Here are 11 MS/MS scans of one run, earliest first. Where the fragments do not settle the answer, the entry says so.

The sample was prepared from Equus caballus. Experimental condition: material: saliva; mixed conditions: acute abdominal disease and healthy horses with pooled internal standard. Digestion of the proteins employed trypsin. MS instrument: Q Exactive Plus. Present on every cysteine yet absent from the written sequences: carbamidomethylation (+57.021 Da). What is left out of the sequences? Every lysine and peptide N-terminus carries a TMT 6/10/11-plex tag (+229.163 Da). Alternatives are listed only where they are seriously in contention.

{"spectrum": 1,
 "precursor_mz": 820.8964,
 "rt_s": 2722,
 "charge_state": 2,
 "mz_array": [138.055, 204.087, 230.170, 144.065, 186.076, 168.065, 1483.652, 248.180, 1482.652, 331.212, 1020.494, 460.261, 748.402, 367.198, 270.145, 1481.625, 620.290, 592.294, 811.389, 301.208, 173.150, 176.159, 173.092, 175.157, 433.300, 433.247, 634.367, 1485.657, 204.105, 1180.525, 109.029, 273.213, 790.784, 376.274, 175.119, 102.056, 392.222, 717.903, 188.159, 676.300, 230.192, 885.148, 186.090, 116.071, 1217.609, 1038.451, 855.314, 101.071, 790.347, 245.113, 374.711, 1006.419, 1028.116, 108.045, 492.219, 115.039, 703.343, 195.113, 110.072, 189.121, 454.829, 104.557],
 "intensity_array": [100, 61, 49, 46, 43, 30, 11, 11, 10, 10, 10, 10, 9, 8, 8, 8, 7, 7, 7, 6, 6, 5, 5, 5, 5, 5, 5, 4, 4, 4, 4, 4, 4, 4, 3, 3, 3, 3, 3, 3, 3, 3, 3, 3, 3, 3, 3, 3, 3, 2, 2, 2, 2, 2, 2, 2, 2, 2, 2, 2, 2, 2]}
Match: TECPCESNGK via the M+1 peak - 70%
Peak annotations:
  102.056 E immonium
  230.170 tag ion
  331.212 b1
  376.274 y1
  433.300 y2
  460.261 b2
  592.294 a3
  620.290 b3
  634.367 y4
  811.389 p-H2O^2
  1006.419 b6
  1020.494 y7
  1180.525 y8

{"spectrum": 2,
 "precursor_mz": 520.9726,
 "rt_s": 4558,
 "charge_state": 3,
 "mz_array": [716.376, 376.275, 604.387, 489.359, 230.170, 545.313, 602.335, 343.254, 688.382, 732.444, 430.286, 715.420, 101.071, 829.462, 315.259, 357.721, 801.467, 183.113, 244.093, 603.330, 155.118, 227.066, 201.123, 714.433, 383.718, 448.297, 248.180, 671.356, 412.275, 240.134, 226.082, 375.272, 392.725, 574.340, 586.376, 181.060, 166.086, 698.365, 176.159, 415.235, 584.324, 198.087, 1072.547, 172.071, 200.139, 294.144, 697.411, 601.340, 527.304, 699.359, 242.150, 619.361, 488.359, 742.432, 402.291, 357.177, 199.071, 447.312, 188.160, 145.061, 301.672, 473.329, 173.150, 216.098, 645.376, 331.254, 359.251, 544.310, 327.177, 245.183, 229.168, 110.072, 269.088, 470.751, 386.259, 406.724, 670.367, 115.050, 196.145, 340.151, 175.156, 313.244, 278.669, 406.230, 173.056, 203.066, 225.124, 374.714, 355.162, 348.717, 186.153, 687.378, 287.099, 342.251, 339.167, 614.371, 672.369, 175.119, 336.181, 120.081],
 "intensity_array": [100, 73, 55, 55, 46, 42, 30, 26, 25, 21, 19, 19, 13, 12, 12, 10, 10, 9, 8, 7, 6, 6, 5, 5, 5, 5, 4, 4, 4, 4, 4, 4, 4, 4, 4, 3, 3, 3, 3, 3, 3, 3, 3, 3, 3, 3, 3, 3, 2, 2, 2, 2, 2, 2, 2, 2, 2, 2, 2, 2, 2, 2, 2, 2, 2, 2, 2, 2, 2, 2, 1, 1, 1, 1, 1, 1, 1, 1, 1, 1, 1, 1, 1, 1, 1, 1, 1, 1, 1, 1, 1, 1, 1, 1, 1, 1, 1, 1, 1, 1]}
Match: ISN(deam)GNIQDLK - 99%
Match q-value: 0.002
Order not shown by the fragments: none
Peak annotations:
  101.071 Q immonium
  145.061 internal N(deam)G-CO
  172.071 internal GN
  173.056 internal N(deam)G
  203.066 internal SN(deam)
  216.098 internal QD-CO
  230.170 tag ion
  242.150 internal IQ
  244.093 internal QD
  245.183 y2^2
  287.099 internal N(deam)GN
  315.259 a1
  343.254 b1
  357.177 internal IQD
  357.721 y4-H2O^2
  359.251 y1-NH3
  376.275 y1
  402.291 a2
  412.275 b2-H2O
  430.286 b2
  489.359 y2
  527.304 b3-H2O
  545.313 b3
  574.340 a4
  584.324 b4-H2O
  586.376 y3-H2O
  602.335 b4
  604.387 y3
  688.382 a5
  698.365 b5-H2O
  714.433 y4-H2O
  715.420 y4-NH3
  716.376 b5
  732.444 y4
  801.467 a6
  829.462 b6
  1072.547 b8

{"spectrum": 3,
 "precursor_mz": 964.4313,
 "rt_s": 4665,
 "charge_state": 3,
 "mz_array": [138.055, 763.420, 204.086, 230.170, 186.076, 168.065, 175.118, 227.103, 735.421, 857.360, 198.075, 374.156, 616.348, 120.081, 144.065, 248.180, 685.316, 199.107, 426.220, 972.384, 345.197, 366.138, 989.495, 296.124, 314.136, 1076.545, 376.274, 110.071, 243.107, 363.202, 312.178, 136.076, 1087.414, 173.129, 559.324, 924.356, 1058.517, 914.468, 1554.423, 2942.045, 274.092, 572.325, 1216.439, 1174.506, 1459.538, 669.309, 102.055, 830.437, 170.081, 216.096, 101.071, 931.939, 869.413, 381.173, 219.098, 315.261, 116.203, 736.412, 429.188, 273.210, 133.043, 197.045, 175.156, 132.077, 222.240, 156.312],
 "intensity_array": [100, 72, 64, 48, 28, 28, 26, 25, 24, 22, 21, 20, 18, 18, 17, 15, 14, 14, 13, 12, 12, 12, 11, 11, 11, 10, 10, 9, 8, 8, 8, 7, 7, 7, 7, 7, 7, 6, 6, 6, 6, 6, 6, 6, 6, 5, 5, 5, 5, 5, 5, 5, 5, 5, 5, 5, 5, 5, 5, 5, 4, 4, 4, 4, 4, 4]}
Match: DLTGFPESLNQNEEDDGDCVNHR via the M+1 peak - 99%
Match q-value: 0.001
Order not shown by the fragments: L2-T3, P6-E7, L9-Q11, N12-E14, G17-D18, C19-V20
Peak annotations:
  101.071 Q immonium
  102.055 E immonium
  110.071 H immonium
  120.081 F immonium
  133.043 C(cam) immonium
  175.118 y1
  230.170 tag ion
  296.124 internal PES-H2O
  312.178 y2
  314.136 internal PES
  345.197 b1
  426.220 y3
  429.188 y7^2
  559.324 b3
  616.348 b4
  685.316 y5
  735.421 a5
  763.420 b5
  857.360 y7
  972.384 y8
  989.495 b7
  1058.517 b8-H2O
  1076.545 b8
  1087.414 y9
  1459.538 y12

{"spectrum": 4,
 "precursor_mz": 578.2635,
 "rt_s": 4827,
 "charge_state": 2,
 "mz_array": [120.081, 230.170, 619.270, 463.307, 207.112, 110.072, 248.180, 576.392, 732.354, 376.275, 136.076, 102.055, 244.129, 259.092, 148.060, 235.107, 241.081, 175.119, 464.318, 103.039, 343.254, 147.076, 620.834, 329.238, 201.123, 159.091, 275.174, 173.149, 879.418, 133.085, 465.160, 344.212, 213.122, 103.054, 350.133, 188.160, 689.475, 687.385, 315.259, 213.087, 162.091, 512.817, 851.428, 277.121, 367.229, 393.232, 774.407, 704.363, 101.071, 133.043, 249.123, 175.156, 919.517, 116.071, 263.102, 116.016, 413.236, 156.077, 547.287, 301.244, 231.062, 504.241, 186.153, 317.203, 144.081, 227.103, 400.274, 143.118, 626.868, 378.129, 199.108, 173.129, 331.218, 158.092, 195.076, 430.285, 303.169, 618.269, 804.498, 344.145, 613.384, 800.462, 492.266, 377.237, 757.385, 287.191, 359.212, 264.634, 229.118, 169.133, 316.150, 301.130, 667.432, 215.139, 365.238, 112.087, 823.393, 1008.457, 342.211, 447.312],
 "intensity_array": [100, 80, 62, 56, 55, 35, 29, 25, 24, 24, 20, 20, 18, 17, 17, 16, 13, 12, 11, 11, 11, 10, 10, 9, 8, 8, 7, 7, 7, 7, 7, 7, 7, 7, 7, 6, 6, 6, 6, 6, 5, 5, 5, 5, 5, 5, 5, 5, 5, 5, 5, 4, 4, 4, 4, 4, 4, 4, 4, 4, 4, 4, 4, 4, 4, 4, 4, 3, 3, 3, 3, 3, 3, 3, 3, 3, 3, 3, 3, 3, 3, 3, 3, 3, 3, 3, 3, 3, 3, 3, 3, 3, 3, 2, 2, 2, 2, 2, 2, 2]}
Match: NCDLFEE - 95%
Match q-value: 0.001
Order not shown by the fragments: none
Peak annotations:
  102.055 E immonium
  120.081 F immonium
  133.043 C(cam) immonium
  148.060 y1
  230.170 tag ion
  259.092 y2-H2O
  344.212 b1
  504.241 b2
  619.270 b3
  732.354 b4
  851.428 a5
  879.418 b5
  1008.457 b6

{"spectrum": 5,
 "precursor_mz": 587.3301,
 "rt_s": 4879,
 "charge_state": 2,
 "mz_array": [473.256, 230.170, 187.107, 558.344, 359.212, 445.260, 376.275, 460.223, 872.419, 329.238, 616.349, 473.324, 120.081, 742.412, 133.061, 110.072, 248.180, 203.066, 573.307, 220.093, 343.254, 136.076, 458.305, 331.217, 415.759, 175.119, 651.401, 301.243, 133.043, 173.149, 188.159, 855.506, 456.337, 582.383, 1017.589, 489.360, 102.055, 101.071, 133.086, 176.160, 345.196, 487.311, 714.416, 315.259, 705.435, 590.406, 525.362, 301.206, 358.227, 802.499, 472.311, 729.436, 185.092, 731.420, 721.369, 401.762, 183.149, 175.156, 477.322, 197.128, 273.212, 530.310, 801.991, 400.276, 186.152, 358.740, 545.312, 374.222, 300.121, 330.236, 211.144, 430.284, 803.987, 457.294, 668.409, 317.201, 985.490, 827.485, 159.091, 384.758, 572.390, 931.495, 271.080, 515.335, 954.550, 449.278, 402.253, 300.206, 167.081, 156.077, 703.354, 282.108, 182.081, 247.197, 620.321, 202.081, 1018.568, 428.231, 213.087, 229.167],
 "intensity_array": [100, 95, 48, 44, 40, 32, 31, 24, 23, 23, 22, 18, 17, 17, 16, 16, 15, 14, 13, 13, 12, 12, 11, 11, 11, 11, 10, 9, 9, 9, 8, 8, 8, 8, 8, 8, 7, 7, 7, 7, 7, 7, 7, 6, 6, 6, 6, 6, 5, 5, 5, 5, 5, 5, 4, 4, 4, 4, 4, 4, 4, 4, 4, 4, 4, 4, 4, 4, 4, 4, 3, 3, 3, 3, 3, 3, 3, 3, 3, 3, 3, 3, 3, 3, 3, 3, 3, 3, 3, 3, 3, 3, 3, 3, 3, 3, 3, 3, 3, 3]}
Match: VPVGCLVSN - 85%
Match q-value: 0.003
Order not shown by the fragments: P2-V3
Peak annotations:
  133.043 C(cam) immonium
  133.061 y1
  202.081 y2-H2O
  203.066 y2-NH3
  220.093 y2
  230.170 tag ion
  301.243 a1
  329.238 b1
  525.362 b3
  582.383 b4
  714.416 a5
  742.412 b5
  855.506 b6
  954.550 b7

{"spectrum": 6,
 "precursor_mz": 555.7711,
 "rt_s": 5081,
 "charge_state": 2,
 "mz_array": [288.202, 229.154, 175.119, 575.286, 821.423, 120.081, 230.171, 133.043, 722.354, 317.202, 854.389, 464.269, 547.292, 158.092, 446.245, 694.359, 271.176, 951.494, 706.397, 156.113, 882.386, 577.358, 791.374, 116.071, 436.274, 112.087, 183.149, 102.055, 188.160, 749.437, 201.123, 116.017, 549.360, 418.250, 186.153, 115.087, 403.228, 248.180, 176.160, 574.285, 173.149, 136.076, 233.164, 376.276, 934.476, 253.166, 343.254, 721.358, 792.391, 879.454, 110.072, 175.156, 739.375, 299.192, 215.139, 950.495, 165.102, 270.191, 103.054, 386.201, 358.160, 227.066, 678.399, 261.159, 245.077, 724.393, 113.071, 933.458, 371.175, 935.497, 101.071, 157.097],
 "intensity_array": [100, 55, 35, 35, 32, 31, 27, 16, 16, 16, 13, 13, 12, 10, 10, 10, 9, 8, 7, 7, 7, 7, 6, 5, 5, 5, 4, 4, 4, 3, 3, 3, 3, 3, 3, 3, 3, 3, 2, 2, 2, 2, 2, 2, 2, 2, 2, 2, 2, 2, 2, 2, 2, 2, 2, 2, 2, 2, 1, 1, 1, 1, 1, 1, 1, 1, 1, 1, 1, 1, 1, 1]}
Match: SEEFCPL - 90%
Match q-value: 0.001
Order not shown by the fragments: P6-L7
Peak annotations:
  102.055 E immonium
  120.081 F immonium
  133.043 C(cam) immonium
  229.154 y2
  230.171 tag ion
  317.202 b1
  371.175 y3-H2O
  418.250 a2
  446.245 b2
  547.292 a3
  575.286 b3
  694.359 a4
  722.354 b4
  854.389 a5
  882.386 b5

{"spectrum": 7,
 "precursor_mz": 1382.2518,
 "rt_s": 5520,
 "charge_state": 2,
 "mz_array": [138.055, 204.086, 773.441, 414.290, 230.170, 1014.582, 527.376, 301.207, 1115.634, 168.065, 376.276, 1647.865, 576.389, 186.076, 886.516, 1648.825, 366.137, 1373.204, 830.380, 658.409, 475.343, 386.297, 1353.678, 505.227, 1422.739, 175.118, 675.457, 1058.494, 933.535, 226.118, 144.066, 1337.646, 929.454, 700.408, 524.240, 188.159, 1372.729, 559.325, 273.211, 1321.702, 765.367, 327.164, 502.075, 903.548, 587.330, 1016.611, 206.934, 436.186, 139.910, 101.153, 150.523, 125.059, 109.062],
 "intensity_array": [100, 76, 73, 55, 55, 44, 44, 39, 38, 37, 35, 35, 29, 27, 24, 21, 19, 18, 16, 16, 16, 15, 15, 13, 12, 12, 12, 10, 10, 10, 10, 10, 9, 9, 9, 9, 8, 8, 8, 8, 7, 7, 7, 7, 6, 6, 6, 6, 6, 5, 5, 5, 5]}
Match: AIIMDLQTPQTTTADEEVTVK via the M+1 peak - 99%
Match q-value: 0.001
Order not shown by the fragments: P9-Q10, T12-D15
Peak annotations:
  226.118 internal PQ
  230.170 tag ion
  273.211 a1
  301.207 b1
  327.164 internal QTP
  376.276 y1
  386.297 a2
  414.290 b2
  475.343 y2
  527.376 b3
  576.389 y3
  658.409 b4
  675.457 y4
  773.441 b5
  886.516 b6
  933.535 y6
  1014.582 b7
  1115.634 b8
  1321.702 y10
  1372.729 p-H2O^2
  1422.739 y11
  1647.865 y13

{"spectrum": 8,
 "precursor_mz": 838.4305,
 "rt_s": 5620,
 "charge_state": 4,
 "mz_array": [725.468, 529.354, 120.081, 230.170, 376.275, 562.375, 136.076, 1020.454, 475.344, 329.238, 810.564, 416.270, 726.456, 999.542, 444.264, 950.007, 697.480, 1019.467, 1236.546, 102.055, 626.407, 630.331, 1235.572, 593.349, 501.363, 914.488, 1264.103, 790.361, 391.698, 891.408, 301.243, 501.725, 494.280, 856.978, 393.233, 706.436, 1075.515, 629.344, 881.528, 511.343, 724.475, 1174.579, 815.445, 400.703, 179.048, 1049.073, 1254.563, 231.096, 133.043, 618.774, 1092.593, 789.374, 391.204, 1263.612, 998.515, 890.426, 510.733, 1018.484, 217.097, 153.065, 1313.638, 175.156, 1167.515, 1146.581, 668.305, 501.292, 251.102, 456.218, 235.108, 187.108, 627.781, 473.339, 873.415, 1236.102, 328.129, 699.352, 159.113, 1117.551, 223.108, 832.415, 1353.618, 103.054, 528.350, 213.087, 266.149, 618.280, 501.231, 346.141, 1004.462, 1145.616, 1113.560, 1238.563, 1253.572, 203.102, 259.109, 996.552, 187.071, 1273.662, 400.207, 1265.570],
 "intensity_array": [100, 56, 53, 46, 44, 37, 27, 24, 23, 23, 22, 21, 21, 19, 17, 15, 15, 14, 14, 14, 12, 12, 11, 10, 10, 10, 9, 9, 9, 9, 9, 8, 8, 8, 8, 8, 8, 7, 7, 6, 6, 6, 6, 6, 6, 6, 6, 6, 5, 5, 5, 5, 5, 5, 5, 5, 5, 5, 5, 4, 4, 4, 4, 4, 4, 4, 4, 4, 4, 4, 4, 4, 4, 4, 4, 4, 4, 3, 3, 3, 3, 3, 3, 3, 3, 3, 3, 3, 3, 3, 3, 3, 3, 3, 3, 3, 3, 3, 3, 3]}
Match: VN(deam)GECTEFSVVADKTEEDGVYSVK - 99%
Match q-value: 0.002
Order not shown by the fragments: T15-E16
Peak annotations:
  102.055 E immonium
  120.081 F immonium
  133.043 C(cam) immonium
  136.076 Y immonium
  159.113 internal SV-CO
  187.071 internal GE
  187.108 internal SV
  203.102 internal TE-CO
  213.087 internal TE-H2O
  217.097 internal FS-H2O
  223.108 internal YS-CO
  230.170 tag ion
  231.096 internal TE
  235.108 internal FS
  251.102 internal YS
  301.243 a1
  329.238 b1
  376.275 y1
  416.270 a2
  444.264 b2
  475.344 y2
  501.292 b3
  562.375 y3
  630.331 b4
  790.361 b5
  856.978 y11^2
  881.528 y6
  891.408 b6
  914.488 y12^2
  950.007 y13^2
  996.552 y7
  998.515 b14^2
  999.542 y14^2
  1020.454 b7
  1049.073 y15^2
  1092.593 y16^2
  1113.560 b16^2
  1167.515 b8
  1235.572 b18^2
  1236.546 b9-H2O
  1254.563 b9
  1264.103 b19^2
  1313.638 b20^2
  1353.618 b10

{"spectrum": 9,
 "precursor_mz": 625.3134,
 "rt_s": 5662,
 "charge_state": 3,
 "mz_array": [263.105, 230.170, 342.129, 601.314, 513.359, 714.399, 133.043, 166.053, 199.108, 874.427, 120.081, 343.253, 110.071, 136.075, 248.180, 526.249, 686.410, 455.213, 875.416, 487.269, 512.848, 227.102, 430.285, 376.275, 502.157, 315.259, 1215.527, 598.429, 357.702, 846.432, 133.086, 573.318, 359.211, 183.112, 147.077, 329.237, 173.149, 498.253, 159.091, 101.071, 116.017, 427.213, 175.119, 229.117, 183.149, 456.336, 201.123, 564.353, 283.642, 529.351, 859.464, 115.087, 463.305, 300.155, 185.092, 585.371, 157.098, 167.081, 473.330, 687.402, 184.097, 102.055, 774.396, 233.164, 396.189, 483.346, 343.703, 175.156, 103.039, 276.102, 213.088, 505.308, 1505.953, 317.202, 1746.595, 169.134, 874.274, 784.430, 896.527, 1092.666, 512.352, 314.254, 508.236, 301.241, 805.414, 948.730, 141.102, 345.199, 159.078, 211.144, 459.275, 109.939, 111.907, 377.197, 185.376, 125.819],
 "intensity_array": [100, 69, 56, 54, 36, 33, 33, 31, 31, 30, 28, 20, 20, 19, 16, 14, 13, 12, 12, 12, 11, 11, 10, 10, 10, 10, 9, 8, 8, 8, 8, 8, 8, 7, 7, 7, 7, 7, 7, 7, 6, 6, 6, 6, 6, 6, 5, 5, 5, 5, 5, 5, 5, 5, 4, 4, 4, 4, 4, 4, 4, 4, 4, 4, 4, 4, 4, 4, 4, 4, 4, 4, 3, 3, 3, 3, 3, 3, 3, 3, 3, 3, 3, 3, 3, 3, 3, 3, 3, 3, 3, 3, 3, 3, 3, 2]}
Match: EQNICPEDLAVIPM(ox) - 98%
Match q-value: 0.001
Order not shown by the fragments: P6-E7, D8-I12
Peak annotations:
  101.071 Q immonium
  102.055 E immonium
  133.043 C(cam) immonium
  166.053 y1
  199.108 y2-CH4SO
  230.170 tag ion
  263.105 y2
  300.155 internal DLA
  342.129 internal PED
  359.211 b1
  455.213 internal PEDL
  459.275 a2
  487.269 b2
  502.157 internal CPED
  526.249 internal PEDLA
  573.318 a3
  601.314 b3
  714.399 b4
  774.396 y7
  846.432 a5
  874.427 b5

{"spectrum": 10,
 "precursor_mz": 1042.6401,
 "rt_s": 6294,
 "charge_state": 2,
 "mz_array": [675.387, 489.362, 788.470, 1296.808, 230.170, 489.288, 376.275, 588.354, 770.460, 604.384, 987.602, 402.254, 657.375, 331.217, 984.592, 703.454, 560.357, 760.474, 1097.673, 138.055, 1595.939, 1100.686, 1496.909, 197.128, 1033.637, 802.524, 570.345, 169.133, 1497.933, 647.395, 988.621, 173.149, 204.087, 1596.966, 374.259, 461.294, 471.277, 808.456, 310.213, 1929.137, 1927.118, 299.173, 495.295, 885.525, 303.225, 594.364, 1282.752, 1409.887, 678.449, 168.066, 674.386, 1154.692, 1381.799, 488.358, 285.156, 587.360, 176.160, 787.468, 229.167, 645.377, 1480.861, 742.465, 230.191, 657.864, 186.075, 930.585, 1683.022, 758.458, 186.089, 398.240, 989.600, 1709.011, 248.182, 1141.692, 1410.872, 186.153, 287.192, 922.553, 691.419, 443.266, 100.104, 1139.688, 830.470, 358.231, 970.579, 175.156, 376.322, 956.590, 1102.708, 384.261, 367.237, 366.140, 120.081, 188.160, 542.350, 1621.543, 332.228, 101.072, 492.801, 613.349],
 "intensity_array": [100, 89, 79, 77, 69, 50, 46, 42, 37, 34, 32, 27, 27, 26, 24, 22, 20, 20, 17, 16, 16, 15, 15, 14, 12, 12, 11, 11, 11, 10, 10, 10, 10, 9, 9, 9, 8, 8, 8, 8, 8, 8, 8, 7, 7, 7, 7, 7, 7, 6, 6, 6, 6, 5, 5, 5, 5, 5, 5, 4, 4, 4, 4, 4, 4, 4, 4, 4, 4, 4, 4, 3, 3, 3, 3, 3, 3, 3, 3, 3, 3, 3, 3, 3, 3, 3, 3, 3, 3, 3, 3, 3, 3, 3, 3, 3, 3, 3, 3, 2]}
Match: TASVSLPVIGQVVDLK - 99%
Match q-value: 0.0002
Order not shown by the fragments: none
Peak annotations:
  101.072 Q immonium
  169.133 internal PV-CO
  197.128 internal PV
  230.170 tag ion
  285.156 internal GQV
  299.173 internal IGQ
  303.225 a1
  310.213 internal LPV
  331.217 b1
  374.259 a2
  376.275 y1
  398.240 internal VIGQ
  402.254 b2
  461.294 a3
  471.277 b3-H2O
  489.288 b3
  489.362 y2
  495.295 internal PVIGQ
  560.357 a4
  570.345 b4-H2O
  587.360 y3-NH3
  588.354 b4
  594.364 internal PVIGQV
  604.384 y3
  647.395 a5
  657.375 b5-H2O
  675.387 b5
  703.454 y4
  760.474 a6
  770.460 b6-H2O
  788.470 b6
  802.524 y5
  885.525 b7
  930.585 y6
  956.590 a8
  970.579 y7-NH3
  984.592 b8
  987.602 y7
  1033.637 p-H2O^2
  1097.673 b9
  1100.686 y8
  1154.692 b10
  1282.752 b11
  1296.808 y10
  1409.887 y11
  1496.909 y12
  1683.022 y14
  1709.011 b15

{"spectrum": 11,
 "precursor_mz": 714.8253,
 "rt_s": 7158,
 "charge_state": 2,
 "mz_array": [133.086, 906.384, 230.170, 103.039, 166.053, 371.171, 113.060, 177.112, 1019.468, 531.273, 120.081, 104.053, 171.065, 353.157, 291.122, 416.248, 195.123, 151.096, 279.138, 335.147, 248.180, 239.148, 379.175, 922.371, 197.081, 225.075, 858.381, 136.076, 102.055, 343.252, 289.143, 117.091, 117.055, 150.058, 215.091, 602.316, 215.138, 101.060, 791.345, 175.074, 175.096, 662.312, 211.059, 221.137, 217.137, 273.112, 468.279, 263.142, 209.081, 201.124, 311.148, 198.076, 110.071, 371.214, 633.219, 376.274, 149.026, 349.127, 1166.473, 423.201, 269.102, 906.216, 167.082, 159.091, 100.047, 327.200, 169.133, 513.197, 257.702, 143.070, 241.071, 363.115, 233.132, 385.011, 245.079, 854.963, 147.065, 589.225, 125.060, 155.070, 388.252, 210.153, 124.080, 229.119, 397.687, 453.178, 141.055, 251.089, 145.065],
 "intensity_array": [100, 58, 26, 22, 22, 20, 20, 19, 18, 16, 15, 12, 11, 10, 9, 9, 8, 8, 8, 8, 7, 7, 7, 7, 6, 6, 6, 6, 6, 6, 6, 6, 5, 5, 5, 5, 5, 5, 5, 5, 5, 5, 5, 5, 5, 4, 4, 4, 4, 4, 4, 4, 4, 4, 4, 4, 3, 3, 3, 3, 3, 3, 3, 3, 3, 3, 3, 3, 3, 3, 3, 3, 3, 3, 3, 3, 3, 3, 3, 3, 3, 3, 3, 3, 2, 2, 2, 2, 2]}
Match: WDMEDIMLM(ox) - 75%; else WDMEDIM(ox)LM - 25%
Peak annotations (first sequence):
  102.055 E immonium
  104.053 M immonium
  159.091 W immonium
  166.053 y1
  215.138 y2-CH4SO
  230.170 tag ion
  279.138 y2
  388.252 a1
  416.248 b1
  531.273 b2
  662.312 b3
  906.384 b5
  1019.468 b6